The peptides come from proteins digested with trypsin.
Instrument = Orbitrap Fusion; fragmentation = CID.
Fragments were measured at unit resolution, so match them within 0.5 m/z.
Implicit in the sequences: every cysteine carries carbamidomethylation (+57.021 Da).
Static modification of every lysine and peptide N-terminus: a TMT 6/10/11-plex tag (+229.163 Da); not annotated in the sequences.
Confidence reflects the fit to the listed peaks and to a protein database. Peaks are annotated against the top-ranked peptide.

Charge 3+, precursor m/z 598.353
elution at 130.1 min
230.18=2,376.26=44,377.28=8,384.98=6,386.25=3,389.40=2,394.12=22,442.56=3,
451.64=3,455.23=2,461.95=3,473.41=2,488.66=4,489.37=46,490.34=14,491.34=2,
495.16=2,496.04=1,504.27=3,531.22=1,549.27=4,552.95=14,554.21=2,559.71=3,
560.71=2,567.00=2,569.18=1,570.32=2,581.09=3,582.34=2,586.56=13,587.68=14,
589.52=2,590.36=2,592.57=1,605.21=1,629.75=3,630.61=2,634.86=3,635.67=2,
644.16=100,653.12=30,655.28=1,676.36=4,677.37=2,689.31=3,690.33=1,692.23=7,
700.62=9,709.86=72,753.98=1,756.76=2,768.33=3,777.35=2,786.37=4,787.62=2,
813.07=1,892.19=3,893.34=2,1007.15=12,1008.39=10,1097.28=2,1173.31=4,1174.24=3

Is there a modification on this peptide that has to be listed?
No, nothing to report.

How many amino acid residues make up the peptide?
Length: 12 residues.

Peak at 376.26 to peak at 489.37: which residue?
Observed difference: 113.11. Matching residue: leucine or isoleucine (L/I). Residue mass: 113.08.

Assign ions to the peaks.
y1 376.26
y2 489.37
y4 689.31
y5 786.37
y5(2+) 394.12
b4 676.36
b7(2+) 504.27
b8(2+) 552.95
b10(2+) 653.12
b11(2+) 709.86
b10-H2O(2+) 644.16
b11-H2O(2+) 700.62
b9-H2O(2+) or b9-NH3(2+) 587.68
y1 13C 377.28
y2 13C 490.34
b4 13C 677.37
y4 13C 690.33

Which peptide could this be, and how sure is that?
1. VYLATDDPSLLK (confidence 99%)

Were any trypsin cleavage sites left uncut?
None were missed.

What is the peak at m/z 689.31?
Peak m/z 689.31 -> y4: the last 4 residues (SLLK), charge 1+.